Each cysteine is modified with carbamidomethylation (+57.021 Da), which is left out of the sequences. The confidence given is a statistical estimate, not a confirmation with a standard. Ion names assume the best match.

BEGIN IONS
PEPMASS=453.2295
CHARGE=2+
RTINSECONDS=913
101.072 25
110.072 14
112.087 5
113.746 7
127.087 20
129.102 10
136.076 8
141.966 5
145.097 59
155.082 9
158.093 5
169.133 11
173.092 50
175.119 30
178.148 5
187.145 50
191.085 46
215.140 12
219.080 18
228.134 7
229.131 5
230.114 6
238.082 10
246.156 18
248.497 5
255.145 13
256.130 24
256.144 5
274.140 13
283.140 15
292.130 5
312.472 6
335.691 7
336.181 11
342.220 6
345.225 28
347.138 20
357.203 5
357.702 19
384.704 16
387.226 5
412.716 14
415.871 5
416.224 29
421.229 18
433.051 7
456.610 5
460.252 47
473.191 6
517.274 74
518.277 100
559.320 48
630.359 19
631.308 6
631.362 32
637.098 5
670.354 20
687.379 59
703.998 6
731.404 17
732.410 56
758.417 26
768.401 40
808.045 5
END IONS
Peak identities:
101.07: Imm-Q
112.09: Imm-R-NH3
155.08: b2-CH4SO+
158.09: y1-NH3+
175.12: y1+
191.09: a2+
219.08: b2+
229.13: y2-NH3+
246.16: y2+
283.14: b3-CH4SO+
345.23: y3+
347.14: b3+
421.23: precursor-CH4SO++
460.25: y4+
559.32: y5+
670.35: y6-NH3+
687.38: y6+
758.42: y7+
Candidate: M[+15.9949]AQVDVAR
Probability correct: 0.99
Also possible: none close
PTMs: oxidation on M1
Monoisotopic mass: 904.4437 Da
Cleavages seen: 7 of 7
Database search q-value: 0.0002
Protein: Probable succinate dehydrogenase [iron-sulfur subunit] (Succinic dehydrogenase) (Rv0247c, O53669)
Location: 130-137
Protein's organism: Mycobacterium tuberculosis
Precursor neutral mass: 904.444 Da
Residues the ladder does not order: none

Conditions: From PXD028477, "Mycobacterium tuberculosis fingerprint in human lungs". Organisms in this study: Homo sapiens and Mycobacterium tuberculosis H37Rv. Protein cleavage by trypsin. MS/MS acquired on Q Exactive HF-X.